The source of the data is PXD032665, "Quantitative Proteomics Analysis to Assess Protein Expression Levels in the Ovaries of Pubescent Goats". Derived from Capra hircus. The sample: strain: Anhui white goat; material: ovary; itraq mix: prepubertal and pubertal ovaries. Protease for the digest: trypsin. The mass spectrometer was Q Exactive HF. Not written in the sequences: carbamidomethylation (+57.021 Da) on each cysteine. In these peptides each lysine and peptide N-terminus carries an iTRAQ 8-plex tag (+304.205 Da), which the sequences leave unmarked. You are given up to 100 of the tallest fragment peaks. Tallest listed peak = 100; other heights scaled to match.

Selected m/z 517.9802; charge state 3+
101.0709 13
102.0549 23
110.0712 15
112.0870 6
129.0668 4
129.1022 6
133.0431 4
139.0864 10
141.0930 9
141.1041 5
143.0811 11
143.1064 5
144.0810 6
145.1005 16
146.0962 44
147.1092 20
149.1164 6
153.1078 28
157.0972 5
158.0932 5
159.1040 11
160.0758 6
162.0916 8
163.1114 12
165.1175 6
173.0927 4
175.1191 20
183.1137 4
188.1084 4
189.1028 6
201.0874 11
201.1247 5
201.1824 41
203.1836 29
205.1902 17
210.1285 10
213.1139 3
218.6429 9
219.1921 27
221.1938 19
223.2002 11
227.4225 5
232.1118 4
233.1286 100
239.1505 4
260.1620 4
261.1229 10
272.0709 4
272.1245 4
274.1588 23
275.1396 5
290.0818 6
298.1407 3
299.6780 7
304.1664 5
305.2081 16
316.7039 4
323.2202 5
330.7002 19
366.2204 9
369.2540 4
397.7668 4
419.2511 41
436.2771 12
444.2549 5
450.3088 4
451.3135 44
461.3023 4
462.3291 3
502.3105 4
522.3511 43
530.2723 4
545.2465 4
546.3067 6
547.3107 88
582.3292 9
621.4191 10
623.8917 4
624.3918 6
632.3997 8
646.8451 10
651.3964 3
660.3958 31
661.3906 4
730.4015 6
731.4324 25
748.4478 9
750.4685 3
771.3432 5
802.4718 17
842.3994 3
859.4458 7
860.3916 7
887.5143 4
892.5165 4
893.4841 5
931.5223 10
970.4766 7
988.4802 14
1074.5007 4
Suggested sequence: NQIAAEVAK
Assignment confidence: almost certain
Modified residues: only the fixed ones | Molecular formula: C54[13C]14H118N18[15N]2O20 | Monoisotopic mass: 1550.9242 Da | Precursor mass error: -3.5 ppm | Share of listed intensity explained: 30% | Bond coverage: 8 of 8 | Protein: Methionine--tRNA ligase, cytoplasmic (MARS1, A0A8C2S5D8) | Position in protein: 860-868 | Species: Capra hircus | Order not shown by the fragments: none
Assigned peaks: 101.0709 [Q immonium] | 102.0549 [E immonium] | 272.1245 [internal-AAE] | 419.2511 [b1+] | 451.3135 [y1+] | 522.3511 [y2+] | 547.3107 [b2+] | 621.4191 [y3+] | 632.3997 [a3+] | 660.3958 [b3+] | 731.4324 [b4+] | 750.4685 [y4+] | 802.4718 [b5+] | 931.5223 [b6+]